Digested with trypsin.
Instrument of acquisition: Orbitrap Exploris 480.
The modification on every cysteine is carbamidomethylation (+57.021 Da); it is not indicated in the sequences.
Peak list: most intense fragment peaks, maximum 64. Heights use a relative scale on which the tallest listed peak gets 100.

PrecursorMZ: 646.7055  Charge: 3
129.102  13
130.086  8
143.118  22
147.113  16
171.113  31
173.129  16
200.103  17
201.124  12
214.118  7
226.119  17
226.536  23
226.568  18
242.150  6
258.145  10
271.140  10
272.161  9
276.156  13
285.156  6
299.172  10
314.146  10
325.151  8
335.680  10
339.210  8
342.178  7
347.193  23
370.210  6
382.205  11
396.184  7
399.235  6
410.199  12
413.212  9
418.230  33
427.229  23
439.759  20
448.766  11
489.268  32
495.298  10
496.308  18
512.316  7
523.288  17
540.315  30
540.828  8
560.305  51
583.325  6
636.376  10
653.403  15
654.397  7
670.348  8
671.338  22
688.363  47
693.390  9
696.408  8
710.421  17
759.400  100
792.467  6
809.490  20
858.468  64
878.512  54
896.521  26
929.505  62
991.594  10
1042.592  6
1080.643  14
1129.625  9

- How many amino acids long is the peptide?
  A total of 21 residues.

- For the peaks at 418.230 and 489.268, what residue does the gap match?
  The distance between the peaks is 71.038, which fits the residue mass of alanine (A), 71.037.

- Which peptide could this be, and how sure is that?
    LGANAILGVSIAVAQAAAAEK, probability 99%

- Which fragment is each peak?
    759.400 y(8)+
  858.468 y(9)+
  929.505 y(10)+
  878.512 b(10)-H2O+
  560.305 y(6)+
  688.363 y(7)+
  418.230 y(4)+
  489.268 y(5)+
  171.113 b(2)+
  540.315 b(6)+
  896.521 b(10)+
  347.193 y(3)+
  427.229 b(5)+
  671.338 y(7)-NH3+
  143.118 a(2)+
  809.490 b(9)+
  200.103 int. AQ
  710.421 b(8)+
  523.288 b(6)-NH3+
  147.113 y(1)+
  173.129 int. SI-CO
  653.403 b(7)+
  1080.643 b(12)+
  129.102 y(1)-H2O+
  276.156 y(2)+
  201.124 int. SI
  991.594 b(11)-H2O+
  299.172 int. NAI
  258.145 y(2)-H2O+
  636.376 b(7)-NH3+
  314.146 int. GANA
  335.680 y(7)-H2O++
  271.140 int. AQA
  272.161 int. SIA
  1129.625 y(12)+
  693.390 b(8)-NH3+
  670.348 y(7)-H2O+
  130.086 y(1)-NH3+
  214.118 int. AAA
  342.178 int. AQAA
  512.316 a(6)+
  242.150 b(3)+
  399.235 a(5)+
  792.467 b(9)-NH3+
  1042.592 y(11)+
  285.156 int. AAAA
  370.210 int. ANAI

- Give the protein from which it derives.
  phosphopyruvate hydratase (DAEQUDRAFT_722048, A0A165TH39, Daedalea quercina), residues 106 to 126 (other genes whose proteins hold it: 1).

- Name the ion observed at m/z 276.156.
  At m/z 276.156 the ion is y(2)+, which denotes the last 2 residues (EK), charge 1+.

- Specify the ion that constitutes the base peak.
  That's y(8)+ at m/z 759.400, in other words the last 8 residues (AQAAAAEK), charge 1+.

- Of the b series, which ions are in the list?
  b2, b3, b5, b6, b7, b8, b9, b10 and b12.